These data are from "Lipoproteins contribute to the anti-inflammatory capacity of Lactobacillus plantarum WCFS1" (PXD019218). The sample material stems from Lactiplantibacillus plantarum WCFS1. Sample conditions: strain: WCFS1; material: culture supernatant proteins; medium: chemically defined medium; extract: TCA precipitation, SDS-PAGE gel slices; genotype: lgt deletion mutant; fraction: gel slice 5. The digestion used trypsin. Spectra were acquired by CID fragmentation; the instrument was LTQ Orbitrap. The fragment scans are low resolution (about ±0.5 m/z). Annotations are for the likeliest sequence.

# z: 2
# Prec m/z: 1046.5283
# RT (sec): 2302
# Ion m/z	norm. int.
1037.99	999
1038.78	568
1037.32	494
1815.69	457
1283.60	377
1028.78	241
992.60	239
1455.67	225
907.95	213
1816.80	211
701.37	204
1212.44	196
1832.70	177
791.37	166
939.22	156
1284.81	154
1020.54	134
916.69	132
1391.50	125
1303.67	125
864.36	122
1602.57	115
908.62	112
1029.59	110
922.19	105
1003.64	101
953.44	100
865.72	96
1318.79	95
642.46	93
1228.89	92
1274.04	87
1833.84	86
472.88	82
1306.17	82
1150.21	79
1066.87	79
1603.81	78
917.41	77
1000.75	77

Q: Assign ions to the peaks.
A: 642.46 is y12^2 | 701.37 is y7 | 791.37 is b7-H2O | 864.36 is y8 | 917.41 is b17^2 | 992.60 is y9 | 1037.32 is parent-H2O^2 | 1212.44 is y11 | 1283.60 is y12 | 1391.50 is b12 | 1455.67 is y14 | 1602.57 is y15 | 1815.69 is b17-NH3 | 1832.70 is b17 | 1833.84 is b17 13C

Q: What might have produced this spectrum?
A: QFTLFGDAGYKYGPATDLK - 0.99

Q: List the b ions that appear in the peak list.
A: b12 and b17.